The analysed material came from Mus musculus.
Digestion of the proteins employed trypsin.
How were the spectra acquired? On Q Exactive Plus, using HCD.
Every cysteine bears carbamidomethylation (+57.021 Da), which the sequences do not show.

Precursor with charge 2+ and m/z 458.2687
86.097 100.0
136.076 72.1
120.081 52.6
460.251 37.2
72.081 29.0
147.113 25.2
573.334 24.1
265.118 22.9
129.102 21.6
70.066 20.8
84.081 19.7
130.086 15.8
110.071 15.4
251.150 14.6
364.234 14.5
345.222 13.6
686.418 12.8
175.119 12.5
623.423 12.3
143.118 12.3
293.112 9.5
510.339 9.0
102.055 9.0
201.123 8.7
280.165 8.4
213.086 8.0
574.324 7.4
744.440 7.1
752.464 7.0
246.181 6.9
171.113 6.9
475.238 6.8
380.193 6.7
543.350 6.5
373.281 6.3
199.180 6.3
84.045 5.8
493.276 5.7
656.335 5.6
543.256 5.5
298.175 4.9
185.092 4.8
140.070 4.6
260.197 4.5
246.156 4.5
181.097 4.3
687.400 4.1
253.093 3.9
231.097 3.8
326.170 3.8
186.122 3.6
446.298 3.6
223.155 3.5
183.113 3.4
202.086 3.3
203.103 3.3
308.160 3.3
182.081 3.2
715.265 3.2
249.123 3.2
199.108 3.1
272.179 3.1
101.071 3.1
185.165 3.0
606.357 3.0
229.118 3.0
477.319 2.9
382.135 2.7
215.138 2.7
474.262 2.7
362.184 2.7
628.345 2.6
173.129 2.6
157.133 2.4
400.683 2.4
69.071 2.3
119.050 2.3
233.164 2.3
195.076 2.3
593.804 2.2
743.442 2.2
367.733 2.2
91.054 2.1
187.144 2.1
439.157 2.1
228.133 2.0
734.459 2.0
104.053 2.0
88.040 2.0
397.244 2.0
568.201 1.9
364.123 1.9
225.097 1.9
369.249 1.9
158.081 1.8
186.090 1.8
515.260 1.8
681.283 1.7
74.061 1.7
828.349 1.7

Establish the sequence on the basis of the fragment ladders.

Converting the precursor at m/z 458.2687 (2+) to neutral mass gives 914.523 Da.

Reading from the C-terminal end, the y series starts at water plus a proton (19.018):
y1 147.113: +128.095 = K
y2 260.197: +113.084 = L/I
y3 373.281: +113.084 = L/I
y4 510.339: +137.058 = H
y5 623.423: +113.084 = L/I
y6 752.464: +129.041 = E
Subtracting the last y ion from MH+: 163.07 = Y

b ladder, read from the N-terminal end, beginning with a proton (1.007):
b2 293.112: +292.105 = possibly E + Y
b4 543.256: +250.144 = possibly H + L/I
b5 656.335: +113.079 = L/I
Last b -> MH+ - H2O (whole peptide): 241.18 = possibly K + L/I

YEIHLIK, calculated mass 914.523 Da, is the peptide that was matched. The mass differences alone cannot distinguish L from I.

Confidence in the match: confident
Marked peaks: {"84.045": "E-H2O immonium", "84.081": "K-NH3 immonium", "86.097": "L/I immonium", "102.055": "E immonium", "110.071": "H immonium", "129.102": "y(1)-H2O", "130.086": "y(1)-NH3", "136.076": "Y immonium", "147.113": "y(1)", "260.197": "y(2)", "265.118": "a(2)", "293.112": "b(2)", "362.184": "internal-EIH-H2O", "364.234": "internal-IHL", "367.733": "y(6)-H2O^2+", "373.281": "y(3)", "380.193": "internal-EIH", "477.319": "internal-IHLI", "493.276": "internal-EIHL", "510.339": "y(4)", "515.260": "a(4)", "543.256": "b(4)", "623.423": "y(5)", "628.345": "a(5)", "656.335": "b(5)", "734.459": "y(6)-H2O", "752.464": "y(6)"}
Another precursor seems to contribute: ETLIDVAR/2 at m/z 458.76, with y(1) 175.119, b(2) 231.097, y(2) 246.156, y(3) 345.222, y(4) 460.251, y(5) 573.334, y(6) 686.418